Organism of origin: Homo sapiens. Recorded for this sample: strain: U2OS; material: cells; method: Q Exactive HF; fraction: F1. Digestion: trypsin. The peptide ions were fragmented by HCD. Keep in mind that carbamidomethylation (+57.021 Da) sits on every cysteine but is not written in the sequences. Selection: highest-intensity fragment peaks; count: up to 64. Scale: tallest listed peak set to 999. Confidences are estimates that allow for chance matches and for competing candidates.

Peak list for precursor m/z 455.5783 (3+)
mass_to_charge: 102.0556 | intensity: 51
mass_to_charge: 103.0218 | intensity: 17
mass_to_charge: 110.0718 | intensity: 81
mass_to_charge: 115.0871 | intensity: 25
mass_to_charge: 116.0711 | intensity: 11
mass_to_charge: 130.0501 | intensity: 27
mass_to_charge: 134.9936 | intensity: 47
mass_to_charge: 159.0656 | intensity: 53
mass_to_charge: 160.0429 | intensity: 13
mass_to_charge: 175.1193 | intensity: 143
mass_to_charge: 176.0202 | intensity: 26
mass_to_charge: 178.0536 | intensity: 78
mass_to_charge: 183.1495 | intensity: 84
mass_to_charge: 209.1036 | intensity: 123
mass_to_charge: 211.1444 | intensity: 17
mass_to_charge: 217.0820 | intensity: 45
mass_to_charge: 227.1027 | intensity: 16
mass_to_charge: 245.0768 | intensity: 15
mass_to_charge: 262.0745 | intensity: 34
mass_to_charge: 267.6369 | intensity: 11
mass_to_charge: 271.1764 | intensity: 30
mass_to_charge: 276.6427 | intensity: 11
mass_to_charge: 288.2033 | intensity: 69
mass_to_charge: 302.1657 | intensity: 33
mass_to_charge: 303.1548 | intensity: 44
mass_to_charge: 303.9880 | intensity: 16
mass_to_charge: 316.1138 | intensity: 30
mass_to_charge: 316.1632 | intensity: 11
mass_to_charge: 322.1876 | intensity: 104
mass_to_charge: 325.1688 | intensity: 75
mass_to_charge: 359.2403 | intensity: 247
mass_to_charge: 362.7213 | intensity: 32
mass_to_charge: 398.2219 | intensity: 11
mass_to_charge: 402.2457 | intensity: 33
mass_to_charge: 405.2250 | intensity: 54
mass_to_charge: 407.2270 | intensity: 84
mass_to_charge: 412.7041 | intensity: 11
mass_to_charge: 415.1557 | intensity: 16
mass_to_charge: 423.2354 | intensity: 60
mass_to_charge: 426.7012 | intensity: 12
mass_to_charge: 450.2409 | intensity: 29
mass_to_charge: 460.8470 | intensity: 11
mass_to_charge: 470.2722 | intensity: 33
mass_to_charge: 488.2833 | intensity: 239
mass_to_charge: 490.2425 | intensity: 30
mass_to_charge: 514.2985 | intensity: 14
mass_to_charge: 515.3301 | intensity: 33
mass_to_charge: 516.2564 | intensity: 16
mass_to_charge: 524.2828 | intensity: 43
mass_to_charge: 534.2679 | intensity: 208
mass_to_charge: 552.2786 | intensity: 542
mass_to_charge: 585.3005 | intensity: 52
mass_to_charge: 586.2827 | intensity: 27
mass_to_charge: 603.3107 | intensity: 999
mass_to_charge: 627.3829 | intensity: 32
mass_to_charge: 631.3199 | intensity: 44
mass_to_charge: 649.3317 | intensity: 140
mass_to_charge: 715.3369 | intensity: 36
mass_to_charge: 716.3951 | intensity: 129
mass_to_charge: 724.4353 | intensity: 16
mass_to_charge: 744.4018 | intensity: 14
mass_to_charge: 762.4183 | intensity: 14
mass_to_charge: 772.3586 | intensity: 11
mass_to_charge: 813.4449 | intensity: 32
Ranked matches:
1. AHLTEPLDEALR - 0.99
Mods: none
Elemental formula: C59H97N17O20
Theoretical neutral mass: 1363.7096 Da
Bond coverage: 10 of 11
Order not fixed by the main ion series: A1-H2
Identified fragments:
603.3107	y5
552.2786	b5
359.2403	y3
488.2833	y4
534.2679	b5-18
175.1193	y1
649.3317	b6
716.3951	y6
209.1036	b2
322.1876	b3
407.2270	y7^2
183.1495	int PL-28
110.0718	imm(H)
325.1688	b6^2
288.2033	y2
423.2354	b4
405.2250	b4-18
585.3005	y5-18
102.0556	imm(E)
217.0820	int DE-28
631.3199	b6-18
524.2828	a5
470.2722	y4-18
813.4449	y7
271.1764	y2-17
316.1138	int DEA
586.2827	y5-17
211.1444	int PL
227.1027	int EP
245.0768	int DE
762.4183	b7
744.4018	b7-18
316.1632	b6-18^2
276.6427	b5^2
398.2219	y7-18^2
267.6369	b5-18^2